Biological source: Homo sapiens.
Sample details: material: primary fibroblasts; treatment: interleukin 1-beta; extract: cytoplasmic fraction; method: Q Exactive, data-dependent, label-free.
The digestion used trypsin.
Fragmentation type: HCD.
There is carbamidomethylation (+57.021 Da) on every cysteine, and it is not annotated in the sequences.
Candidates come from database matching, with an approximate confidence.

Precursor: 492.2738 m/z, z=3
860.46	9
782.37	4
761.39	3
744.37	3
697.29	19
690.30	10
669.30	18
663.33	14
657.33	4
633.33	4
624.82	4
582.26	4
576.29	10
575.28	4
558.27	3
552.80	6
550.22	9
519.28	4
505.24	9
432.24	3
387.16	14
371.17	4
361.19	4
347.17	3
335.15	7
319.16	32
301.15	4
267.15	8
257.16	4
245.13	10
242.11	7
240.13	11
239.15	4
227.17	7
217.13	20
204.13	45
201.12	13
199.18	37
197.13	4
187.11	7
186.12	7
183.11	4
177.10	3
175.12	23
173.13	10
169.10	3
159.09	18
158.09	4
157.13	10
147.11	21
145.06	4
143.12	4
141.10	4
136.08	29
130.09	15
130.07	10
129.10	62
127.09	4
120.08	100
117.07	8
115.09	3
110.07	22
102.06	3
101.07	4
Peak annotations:
- 147.11: y1
- 204.13: y2
- 319.16: y3
- 505.24: y4
- 633.33: y5
- 761.39: y6
- 860.46: y7
- 552.80: y9(2+)
- 624.82: y11(2+)
- 227.17: b2
- 129.10: y1-H2O
- 130.09: y1-NH3
- 186.12: y2-H2O
- 187.11: y2-NH3
- 301.15: y3-H2O
- 744.37: y6-NH3
- 199.18: a2
- 117.07: int. SG-CO
- 145.06: int. SG
- 173.13: int. LS-CO
- 183.11: int. LS-H2O
- 201.12: int. LS
- 217.13: int. PF-CO
- 242.11: int. SGP
- 245.13: int. PF
- 257.16: int. QK
- 101.07: immonium Q
- 120.08: immonium F
- 159.09: immonium W
Candidate: ILSGPFVQKWN[+0.9840]GK, high, 99%
PTMs: deamidation on N11
Protein: Trifunctional purine biosynthetic protein adenosine-3 (GART, P22102)
Residues: 898-910
Taxon: Homo sapiens
Measured neutral mass: 1473.800 Da
Order not fixed by the main ion series: S3-G4, P5-F6
Looks chimeric with: DDRYFLSGSLDGK (3+, m/z 491.57): b3 387.16, y5 519.28, b4 550.22, y6 576.29, y7 663.33, b5 697.29